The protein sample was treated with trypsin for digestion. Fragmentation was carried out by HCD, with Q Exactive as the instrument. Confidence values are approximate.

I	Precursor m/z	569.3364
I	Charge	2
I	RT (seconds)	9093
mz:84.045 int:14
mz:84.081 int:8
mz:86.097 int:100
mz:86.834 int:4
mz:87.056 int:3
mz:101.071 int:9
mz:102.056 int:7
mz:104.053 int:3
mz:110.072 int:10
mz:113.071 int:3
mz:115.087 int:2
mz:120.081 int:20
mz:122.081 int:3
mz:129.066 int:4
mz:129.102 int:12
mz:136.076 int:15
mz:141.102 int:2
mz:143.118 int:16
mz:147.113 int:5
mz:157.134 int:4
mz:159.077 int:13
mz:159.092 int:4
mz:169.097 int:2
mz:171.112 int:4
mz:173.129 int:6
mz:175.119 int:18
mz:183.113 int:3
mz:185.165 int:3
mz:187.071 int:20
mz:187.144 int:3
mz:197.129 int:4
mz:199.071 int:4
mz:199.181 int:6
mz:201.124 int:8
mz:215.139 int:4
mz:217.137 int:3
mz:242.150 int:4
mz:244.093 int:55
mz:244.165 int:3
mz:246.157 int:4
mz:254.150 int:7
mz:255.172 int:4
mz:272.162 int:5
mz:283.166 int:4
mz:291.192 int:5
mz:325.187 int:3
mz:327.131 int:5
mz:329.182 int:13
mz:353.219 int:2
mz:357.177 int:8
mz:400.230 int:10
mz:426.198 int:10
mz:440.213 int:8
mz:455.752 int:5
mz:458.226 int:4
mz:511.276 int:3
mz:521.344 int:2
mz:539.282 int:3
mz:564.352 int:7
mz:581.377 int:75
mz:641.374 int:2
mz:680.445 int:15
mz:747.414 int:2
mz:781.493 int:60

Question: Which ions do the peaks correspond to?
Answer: 175.119 -> y1 | 581.377 -> y5 | 291.192 -> y5 2+ | 680.445 -> y6 | 781.493 -> y7 | 187.071 -> b2 | 244.093 -> b3 | 357.177 -> b4 | 458.226 -> b5 | 564.352 -> y5-NH3 | 440.213 -> b5-H2O | 539.282 -> b6-H2O | 159.077 -> a2 | 329.182 -> a4 | 101.071 -> int(AG-CO) | 129.066 -> int(AG) | 143.118 -> int(GI-CO) | 171.112 -> int(GI) | 173.129 -> int(TV-CO) | 183.113 -> int(TV-H2O) | 187.144 -> int(IT-CO) | 197.129 -> int(VP) | 201.124 -> int(TV) | 215.139 -> int(IT) | 242.150 -> int(AGI) | 254.150 -> int(GIT-H2O) | 272.162 -> int(GIT) | 86.097 -> imm L/I

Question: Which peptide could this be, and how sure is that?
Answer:
1. DAGITVPPVLR (confident, 99%)

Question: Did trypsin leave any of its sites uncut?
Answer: Missed cleavages: none.

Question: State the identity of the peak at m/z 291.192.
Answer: The ion at m/z 291.192 is y5 2+, corresponding to the last 5 residues (PPVLR), charge 2+.

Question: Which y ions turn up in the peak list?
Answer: y1, y5, y6 and y7.